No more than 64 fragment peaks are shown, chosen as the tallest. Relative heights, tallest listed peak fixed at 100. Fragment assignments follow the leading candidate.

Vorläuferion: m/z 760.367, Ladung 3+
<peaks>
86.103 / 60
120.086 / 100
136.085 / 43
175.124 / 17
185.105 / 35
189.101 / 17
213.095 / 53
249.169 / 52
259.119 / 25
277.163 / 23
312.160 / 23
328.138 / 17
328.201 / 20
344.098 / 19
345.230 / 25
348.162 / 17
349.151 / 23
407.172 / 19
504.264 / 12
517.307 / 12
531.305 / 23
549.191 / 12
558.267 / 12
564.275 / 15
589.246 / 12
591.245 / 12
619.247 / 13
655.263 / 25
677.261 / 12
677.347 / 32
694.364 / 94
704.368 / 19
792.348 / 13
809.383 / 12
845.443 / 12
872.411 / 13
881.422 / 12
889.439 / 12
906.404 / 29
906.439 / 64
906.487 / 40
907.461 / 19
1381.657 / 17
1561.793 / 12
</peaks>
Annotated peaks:
175.124: y1
249.169: a2
277.163: b2
328.201: y3-NH3
345.230: y3
407.172: YWG internal
504.264: b4
531.305: y4
619.247: PDYWG internal
677.347: y5-NH3
694.364: y5
792.348: y6-NH3
809.383: y6
889.439: y7-NH3
906.439: y7
1381.657: y11
Possible sequences: {"YLLNC[Carbamidomethyl]SFFQSLPDYWGLR": 0.99}
Molecular formula: C108H151N25O28S; Calculated mass: 2278.0881 Da; Explained intensity: 39%; Bonds covered: 9 of 17; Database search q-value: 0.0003; Stretches of unproven order: Y1-L2, L3-N4, C5-F7, F8-L11, G16-L17

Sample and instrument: Conditions of this sample: organism: Helicobacter pylori. Protein cleavage by trypsin.